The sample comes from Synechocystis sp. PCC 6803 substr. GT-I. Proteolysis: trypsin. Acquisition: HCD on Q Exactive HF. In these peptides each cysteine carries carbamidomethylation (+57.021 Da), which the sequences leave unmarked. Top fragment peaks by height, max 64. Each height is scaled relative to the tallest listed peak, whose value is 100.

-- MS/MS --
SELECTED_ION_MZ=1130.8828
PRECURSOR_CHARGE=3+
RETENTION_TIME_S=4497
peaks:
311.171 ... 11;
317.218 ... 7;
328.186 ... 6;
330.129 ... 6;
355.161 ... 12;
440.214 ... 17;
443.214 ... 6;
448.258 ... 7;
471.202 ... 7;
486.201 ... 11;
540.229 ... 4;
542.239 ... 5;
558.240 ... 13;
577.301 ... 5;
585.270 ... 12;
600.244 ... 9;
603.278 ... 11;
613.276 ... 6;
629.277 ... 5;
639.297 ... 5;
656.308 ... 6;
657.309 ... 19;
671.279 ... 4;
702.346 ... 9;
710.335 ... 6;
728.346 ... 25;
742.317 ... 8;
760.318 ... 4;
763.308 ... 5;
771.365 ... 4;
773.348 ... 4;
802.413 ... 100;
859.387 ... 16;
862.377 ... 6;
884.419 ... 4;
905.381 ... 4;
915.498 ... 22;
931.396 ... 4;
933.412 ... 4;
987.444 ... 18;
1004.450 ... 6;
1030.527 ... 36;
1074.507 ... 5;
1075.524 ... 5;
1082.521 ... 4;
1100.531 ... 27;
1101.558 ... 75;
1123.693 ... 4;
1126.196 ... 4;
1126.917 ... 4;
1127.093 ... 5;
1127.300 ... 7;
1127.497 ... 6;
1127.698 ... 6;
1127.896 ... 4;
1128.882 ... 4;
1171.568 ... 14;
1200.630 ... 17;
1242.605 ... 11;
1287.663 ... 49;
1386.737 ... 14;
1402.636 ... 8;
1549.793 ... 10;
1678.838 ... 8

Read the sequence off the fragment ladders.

Neutral mass 3389.627 Da (precursor m/z 1130.8828, 3+).

In the y series, reading runs from the C-terminus and begins at water plus a proton (19.018):
y? 317.218: +298.200 = an open gap
y? 448.258: +131.040 = M
y? 577.301: +129.043 = E
y? 802.413: +225.112 = possibly P + Q
y? 915.498: +113.085 = L/I
y? 1030.527: +115.029 = D
y? 1101.558: +71.031 = A
y? 1200.630: +99.072 = V
y? 1287.663: +87.033 = S
y? 1386.737: +99.074 = V
y? 1549.793: +163.056 = Y
y? 1678.838: +129.045 = E
From the end of the y ladder to the whole peptide (MH+): 1711.80 = an open gap

Stepping through the b ions from the N-terminus, beginning from a proton (1.007):
b? 328.186: +327.179 = an open gap
b? 443.214: +115.028 = a gap consistent with D
b? 558.240: +115.026 = D
b? 657.309: +99.069 = V
b? 728.346: +71.037 = A
b? 859.387: +131.041 = M
b? 987.444: +128.057 = Q
b? 1100.531: +113.087 = L/I
b? 1171.568: +71.037 = A
b? 1242.605: +71.037 = A
b? 1402.636: +160.031 = C(+57.02)

From b 1402.636, y 1678.838 and the neutral mass: 310.17 = an open gap

From these steps alone: (327.179 Da)(115.028 Da)DVAMQLAAC(310.17 Da)EYVSVADL(225.112 Da)EM(298.200 Da). Each L may be isoleucine.

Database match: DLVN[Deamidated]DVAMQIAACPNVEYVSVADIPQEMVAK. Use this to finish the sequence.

The gap of 327.179 is DLV, calculated 327.179.
The gap of 115.028 is N[Deamidated], calculated 115.027.
The gap of 310.17 is PNV, calculated 310.164.
The gap of 225.112 is PQ, calculated 225.111.
The gap of 298.200 is VAK, calculated 298.200.
Peptide mass: 3389.619 Da (calculated).

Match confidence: 98%
Identified fragments: 317.218 = y3 | 448.258 = y4 | 577.301 = y5 | 802.413 = y7 | 915.498 = y8 | 1030.527 = y9 | 1101.558 = y10 | 1200.630 = y11 | 1287.663 = y12 | 1386.737 = y13 | 1549.793 = y14 | 1678.838 = y15 | 328.186 = b3 | 443.214 = b4 | 558.240 = b5 | 657.309 = b6 | 728.346 = b7 | 859.387 = b8 | 987.444 = b9 | 1100.531 = b10 | 1171.568 = b11 | 1242.605 = b12 | 1402.636 = b13 | 540.229 = b5-18 | 639.297 = b6-18 | 710.335 = b7-18 | 1082.521 = b10-18 | 311.171 = internal PNV | 330.129 = internal VN[Deamidated]D | 355.161 = internal PQE | 440.214 = internal PNVE | 471.202 = internal CPNV | 486.201 = internal PQEM | 585.270 = internal PQEMV | 603.278 = internal PNVEY | 656.308 = internal PQEMVA | 702.346 = internal PNVEYV